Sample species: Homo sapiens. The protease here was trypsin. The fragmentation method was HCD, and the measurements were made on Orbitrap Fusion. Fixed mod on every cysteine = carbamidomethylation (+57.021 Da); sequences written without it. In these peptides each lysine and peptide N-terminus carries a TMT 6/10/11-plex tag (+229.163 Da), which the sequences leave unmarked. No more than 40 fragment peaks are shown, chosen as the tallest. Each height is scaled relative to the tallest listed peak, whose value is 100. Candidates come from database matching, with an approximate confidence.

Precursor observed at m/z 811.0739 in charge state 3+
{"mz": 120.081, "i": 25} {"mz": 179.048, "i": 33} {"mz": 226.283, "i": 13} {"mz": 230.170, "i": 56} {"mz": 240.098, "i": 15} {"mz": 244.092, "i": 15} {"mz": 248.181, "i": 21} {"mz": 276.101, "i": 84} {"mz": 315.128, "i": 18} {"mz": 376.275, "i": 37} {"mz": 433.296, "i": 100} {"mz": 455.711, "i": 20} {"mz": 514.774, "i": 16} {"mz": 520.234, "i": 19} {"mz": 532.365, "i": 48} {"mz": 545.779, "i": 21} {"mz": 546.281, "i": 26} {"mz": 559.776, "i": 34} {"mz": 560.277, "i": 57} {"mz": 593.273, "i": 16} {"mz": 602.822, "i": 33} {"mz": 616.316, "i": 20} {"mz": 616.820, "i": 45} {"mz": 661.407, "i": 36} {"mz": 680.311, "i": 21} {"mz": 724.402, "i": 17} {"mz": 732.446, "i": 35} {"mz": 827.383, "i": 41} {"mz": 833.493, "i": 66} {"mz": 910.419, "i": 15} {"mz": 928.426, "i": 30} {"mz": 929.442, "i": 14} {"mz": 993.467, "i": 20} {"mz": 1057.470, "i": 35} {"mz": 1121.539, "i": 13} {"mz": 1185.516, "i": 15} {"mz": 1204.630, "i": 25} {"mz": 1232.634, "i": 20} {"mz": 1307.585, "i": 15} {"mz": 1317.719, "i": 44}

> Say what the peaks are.
y1 +K (376.28) | y2 +G (433.30) | y3 +V (532.37) | y4 +E (661.41) | y5 +A (732.45) | y6 +T (833.49) | b4 (680.31) | b5 +F (827.38) | b6 +T (928.43) | b7 +E (1057.47) | b4-CH4SO (616.32) | b6-H2O (910.42) | b7-CH4SO (993.47) | b10-CH4SO (1307.59) | internal DQ (244.09) | internal QAD (315.13) | imm. F (120.08) | whole tag (230.17)

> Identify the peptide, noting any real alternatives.
M[+15.9949]TDSFTEQADQVTAEVGK (prob. 99%)